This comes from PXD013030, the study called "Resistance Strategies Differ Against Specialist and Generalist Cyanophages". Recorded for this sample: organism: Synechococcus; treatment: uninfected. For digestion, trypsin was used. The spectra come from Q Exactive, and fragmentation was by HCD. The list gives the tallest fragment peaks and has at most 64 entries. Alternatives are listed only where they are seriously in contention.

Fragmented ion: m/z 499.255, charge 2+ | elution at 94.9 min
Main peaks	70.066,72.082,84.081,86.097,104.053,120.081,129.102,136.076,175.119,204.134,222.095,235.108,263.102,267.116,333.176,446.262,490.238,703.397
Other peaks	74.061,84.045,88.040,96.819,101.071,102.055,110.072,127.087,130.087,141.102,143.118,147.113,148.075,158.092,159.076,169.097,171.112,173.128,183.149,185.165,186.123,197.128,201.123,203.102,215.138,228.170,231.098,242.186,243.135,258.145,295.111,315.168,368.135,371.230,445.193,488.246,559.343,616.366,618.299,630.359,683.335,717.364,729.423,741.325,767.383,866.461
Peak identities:
- y1 +K, 147.113
- y2 +E[Carbamidomethyl], 333.176
- y3 +L, 446.262
- y4 +I, 559.343
- y5 +G, 616.366
- y6 +S, 703.397
- y7 +Y, 866.461
- b2 +MY, 295.111
- y1-18, 129.102
- y1-17, 130.087
- y2-18, 315.168
- a2, 267.116
- internal GI-28, 143.118
- internal GI, 171.112
- internal SGI, 258.145
- internal SGIL, 371.230
- immonium K-17, 84.081
- immonium L/I, 86.097
- immonium M, 104.053
- immonium Y, 136.076
Peptide call: MYSGILE[Carbamidomethyl]K
How sure: 70%
Runners-up: something unlisted (30%)
Measured neutral mass: 996.495 Da